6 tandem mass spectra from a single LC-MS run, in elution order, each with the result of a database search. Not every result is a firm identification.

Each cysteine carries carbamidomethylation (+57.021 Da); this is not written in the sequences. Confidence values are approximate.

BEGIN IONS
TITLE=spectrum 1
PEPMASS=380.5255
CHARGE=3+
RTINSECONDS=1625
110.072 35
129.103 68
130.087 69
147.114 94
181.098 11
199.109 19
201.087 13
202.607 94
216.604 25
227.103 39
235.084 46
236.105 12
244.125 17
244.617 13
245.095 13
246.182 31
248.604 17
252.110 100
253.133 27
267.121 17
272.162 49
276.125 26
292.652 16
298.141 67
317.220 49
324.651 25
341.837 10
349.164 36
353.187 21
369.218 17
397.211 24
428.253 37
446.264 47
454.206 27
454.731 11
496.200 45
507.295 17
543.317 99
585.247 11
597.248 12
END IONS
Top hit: NHPM(ox)TPEAVK 0.99
Formula: C48H78N14O16S
Precursor error: +9.3 ppm
Organism: Homo sapiens
Identified fragments: b2 (252.110), y5 (543.317), y1 (147.114), y1-NH3 (130.087), y1-H2O (129.103), PEA internal (298.141), y3 (317.220), y5²⁺ (272.162), y4 (446.264), b2-NH3 (235.084), b4 (496.200), PE internal (227.103), y4-H2O (428.253), b3 (349.164), immonium H (110.072), y2 (246.182), PEAV internal (397.211), TP internal (199.109), b4²⁺ (248.604), EA internal (201.087), PM(ox) internal (245.095), b5 (597.248), TP-H2O internal (181.098)

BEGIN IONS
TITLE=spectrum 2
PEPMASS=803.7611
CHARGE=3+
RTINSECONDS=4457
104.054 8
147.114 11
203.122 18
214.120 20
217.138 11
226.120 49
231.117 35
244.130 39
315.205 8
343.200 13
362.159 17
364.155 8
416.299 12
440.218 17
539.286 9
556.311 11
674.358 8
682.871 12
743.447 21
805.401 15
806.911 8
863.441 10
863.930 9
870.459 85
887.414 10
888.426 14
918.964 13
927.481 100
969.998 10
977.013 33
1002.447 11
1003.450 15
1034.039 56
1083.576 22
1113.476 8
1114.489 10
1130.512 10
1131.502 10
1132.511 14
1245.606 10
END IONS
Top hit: GSVVNVNPTNTRPQSDTPEIRK 0.90
Formula: C100H169N33O36
Precursor error: +8.6 ppm
Organism: Homo sapiens
Identified fragments: y16²⁺ (927.481), y15²⁺ (870.459), y18²⁺ (1034.039), b3-H2O (226.120), b3 (244.130), y17²⁺ (977.013), y19²⁺ (1083.576), y6 (743.447), VN internal (214.120), b5-NH3 (440.218), b4 (343.200), y16-NH3²⁺ (918.964), y3 (416.299), b6 (556.311), y1 (147.114), b6-NH3 (539.286), a4 (315.205)

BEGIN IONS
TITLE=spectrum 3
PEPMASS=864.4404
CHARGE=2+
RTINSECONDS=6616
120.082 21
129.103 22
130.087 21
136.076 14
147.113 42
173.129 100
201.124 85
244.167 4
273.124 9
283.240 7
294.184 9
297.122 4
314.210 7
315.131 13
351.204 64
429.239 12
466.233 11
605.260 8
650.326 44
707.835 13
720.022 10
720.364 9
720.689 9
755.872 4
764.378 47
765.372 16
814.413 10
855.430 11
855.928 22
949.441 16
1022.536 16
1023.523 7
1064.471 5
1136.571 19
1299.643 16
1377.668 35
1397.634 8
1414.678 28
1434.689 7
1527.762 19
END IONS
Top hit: TVIDYNGERTLDGFK 0.99
Formula: C76H118N20O26
Precursor error: +7.9 ppm
Organism: Homo sapiens
Identified fragments: a2 (173.129), b2 (201.124), y3 (351.204), y13²⁺ (764.378), y11²⁺ (650.326), y1 (147.113), b12 (1377.668), y12 (1414.678), y1-H2O (129.103), parent-NH3²⁺ (855.928), y1-NH3 (130.087), immonium F (120.082), y13 (1527.762), y10 (1136.571), y9 (1022.536), y11 (1299.643), immonium Y (136.076), y12²⁺ (707.835), b4 (429.239), y4 (466.233), parent-H2O²⁺ (855.430), y2 (294.184), y12-NH3 (1397.634), b3 (314.210), b13 (1434.689), y13-NH3²⁺ (755.872)

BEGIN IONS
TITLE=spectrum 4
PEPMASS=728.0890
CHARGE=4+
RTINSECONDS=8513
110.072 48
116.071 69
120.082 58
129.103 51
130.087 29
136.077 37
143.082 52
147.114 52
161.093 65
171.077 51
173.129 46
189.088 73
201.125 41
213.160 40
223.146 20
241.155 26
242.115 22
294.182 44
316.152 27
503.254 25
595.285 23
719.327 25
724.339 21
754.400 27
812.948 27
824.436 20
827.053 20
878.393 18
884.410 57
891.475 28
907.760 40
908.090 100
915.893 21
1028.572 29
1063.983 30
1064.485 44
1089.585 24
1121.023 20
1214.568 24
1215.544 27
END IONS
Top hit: STAGDTHLGGEDFDN(deam)RMVNHFIAEFK 0.50; alternatively STAGDTHLGGEDFDNRMVN(deam)HFIAEFK 0.35
The site of the modification is ambiguous.
Organism: Homo sapiens
Identified fragments for the leading candidate: y24³⁺ 13C (908.090), b2 (189.088), a2 (161.093), immonium F (120.082), y1 (147.114), y1-H2O (129.103), b2-H2O (171.077), immonium H (110.072), y2 (294.182), y18²⁺ 13C (1064.485), y24³⁺ (907.760), y18²⁺ (1063.983), y1-NH3 (130.087), y7 (891.475), y8²⁺ (503.254), b3-H2O (242.115)

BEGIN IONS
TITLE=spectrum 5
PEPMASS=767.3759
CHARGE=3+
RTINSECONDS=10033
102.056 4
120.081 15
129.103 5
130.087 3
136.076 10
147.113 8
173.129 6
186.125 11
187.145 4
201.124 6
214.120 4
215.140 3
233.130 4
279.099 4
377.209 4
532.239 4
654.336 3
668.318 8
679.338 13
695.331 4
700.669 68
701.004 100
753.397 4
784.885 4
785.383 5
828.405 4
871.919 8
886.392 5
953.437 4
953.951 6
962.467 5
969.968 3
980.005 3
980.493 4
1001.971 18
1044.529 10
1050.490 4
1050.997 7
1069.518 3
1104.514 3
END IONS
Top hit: LSPPYSSPQEFAQDVGRM(ox)FK 0.90
Formula: C103H154N26O32S
Precursor error: +5.0 ppm
Organism: Homo sapiens
Identified fragments: y18³⁺ 13C (701.004), y18³⁺ (700.669), y17²⁺ (1001.971), immonium F (120.081), immonium Y (136.076), y15²⁺ (871.919), y17³⁺ (668.318), y1 (147.113), y18²⁺ 13C (1050.997), a2 (173.129), b2 (201.124), y13²⁺ 13C (785.383), y1-H2O (129.103), y6²⁺ (377.209), y16²⁺ (953.437), PPYSS internal (532.239), y18²⁺ (1050.490), y6 (753.397), y13²⁺ (784.885), immonium E (102.056), y14²⁺ (828.405), y1-NH3 (130.087), y17-CH4SO²⁺ (969.968), y5 (654.336)

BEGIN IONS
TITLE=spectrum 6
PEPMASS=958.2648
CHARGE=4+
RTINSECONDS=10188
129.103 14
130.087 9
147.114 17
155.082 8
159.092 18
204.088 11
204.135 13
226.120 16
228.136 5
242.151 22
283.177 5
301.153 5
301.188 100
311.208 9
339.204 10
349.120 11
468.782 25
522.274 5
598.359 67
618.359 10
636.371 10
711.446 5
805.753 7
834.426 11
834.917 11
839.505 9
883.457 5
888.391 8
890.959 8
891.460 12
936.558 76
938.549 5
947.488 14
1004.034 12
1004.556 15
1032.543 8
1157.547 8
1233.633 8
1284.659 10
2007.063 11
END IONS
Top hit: LQMEQQQQLQQRQILLGPNTGLSGGM(ox)PGALPSLPGK 0.90
Formula: C164H277N49O52S2
Precursor error: +8.4 ppm
Organism: Homo sapiens
Identified fragments: y3 (301.188), y10 (936.558), y6 (598.359), y10²⁺ (468.782), b2 (242.151), y1 (147.114), PGA internal (226.120), y1-H2O (129.103), b15²⁺ (947.488), y2 (204.135), b14²⁺ 13C (891.460), b16²⁺ (1004.034), SGGM(ox) internal (349.120), b13²⁺ (834.426), b16 (2007.063), y14 (1284.659), PGAL internal (339.204), y1-NH3 (130.087), y9 (839.505), GP internal (155.082), b17²⁺ (1032.543), b14²⁺ (890.959), y3-H2O (283.177), y7 (711.446)

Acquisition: This one is from Homo sapiens. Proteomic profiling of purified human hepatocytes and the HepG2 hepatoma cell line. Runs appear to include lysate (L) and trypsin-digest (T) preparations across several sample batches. Experimental condition: method: Q Exactive, LC-MS/MS. The peptides result from digestion with trypsin. Ion dissociation was performed by HCD.